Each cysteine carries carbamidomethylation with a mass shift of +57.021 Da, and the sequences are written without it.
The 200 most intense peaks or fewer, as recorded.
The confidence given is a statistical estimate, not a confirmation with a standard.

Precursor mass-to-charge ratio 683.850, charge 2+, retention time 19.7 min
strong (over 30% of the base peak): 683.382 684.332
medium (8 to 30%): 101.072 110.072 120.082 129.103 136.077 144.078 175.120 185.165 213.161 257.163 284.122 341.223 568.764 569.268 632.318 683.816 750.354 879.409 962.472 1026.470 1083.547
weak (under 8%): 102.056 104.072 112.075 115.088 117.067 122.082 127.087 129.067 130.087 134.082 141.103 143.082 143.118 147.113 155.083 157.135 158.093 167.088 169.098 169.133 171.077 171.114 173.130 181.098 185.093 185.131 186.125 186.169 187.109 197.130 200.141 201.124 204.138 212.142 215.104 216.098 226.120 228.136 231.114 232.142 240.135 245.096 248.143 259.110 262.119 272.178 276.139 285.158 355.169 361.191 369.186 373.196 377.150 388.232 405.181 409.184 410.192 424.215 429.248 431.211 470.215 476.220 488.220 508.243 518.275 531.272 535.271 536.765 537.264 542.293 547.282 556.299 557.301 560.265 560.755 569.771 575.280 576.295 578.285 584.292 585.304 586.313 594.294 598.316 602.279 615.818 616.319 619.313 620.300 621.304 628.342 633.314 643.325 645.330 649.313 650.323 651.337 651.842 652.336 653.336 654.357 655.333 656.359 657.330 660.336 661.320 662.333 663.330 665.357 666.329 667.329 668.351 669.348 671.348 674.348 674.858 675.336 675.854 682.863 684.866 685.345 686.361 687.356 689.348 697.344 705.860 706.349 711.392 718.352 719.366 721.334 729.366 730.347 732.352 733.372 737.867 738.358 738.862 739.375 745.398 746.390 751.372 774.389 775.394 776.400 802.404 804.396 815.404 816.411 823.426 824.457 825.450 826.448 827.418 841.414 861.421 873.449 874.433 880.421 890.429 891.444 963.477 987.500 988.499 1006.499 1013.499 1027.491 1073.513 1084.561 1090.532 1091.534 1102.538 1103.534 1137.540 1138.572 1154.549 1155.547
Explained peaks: 175.120 [y1 +R], 232.142 [y2 +G], 388.232 [y3 +K[Formyl]], 535.271 [y4 +M[Oxidation]], 649.313 [y5 +N], 750.354 [y6 +T], 879.409 [y7 +E], 1026.470 [y8 +F], 1154.549 [y9 +Q], 213.161 [b2 +LV], 341.223 [b3 +Q], 158.093 [y1-17], 686.361 [y6-64], 732.352 [y6-18], 962.472 [y8-64], 1090.532 [y9-64], 568.764 [y9-18^2+], 815.404 [b7-17], 185.165 [a2], 675.336 [precursor-17^2+], 405.181 [internal-QFE], 101.072 [imm. Q], 102.056 [imm. E], 120.082 [imm. F], 186.169 [a2 M+1], 569.268 [y9-18^2+ M+1], 569.771 [y9-18^2+ M+2], 816.411 [b7-17 M+1], 963.477 [y8-64 M+1], 1091.534 [y9-64 M+1], 1155.547 [y9 M+1]
Candidates, best first:
1. LVQFETNM[Oxidation]K[Formyl]GR (confidence 0.90)
Modified residues: oxidation on M8 and formylation on K9 | Formula: C58H95N17O19S | Calculated mass: 1365.6711 Da | Share of listed intensity explained: 25% | Backbone bonds with an ion: 9 of 10 | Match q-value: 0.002 | Species: Homo sapiens | Measured neutral mass: 1365.685 Da | Order not shown by the fragments: L1-V2

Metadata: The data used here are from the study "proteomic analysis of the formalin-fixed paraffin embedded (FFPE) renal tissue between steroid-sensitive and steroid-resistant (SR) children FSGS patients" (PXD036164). The sample was obtained from Homo sapiens. Recorded for this sample: material: kidney biopsy, formalin-fixed paraffin-embedded; clinical group: focal segmental glomerulosclerosis (children). Proteolytic enzyme: trypsin. Fragment spectra were generated by HCD and measured on Q Exactive HF.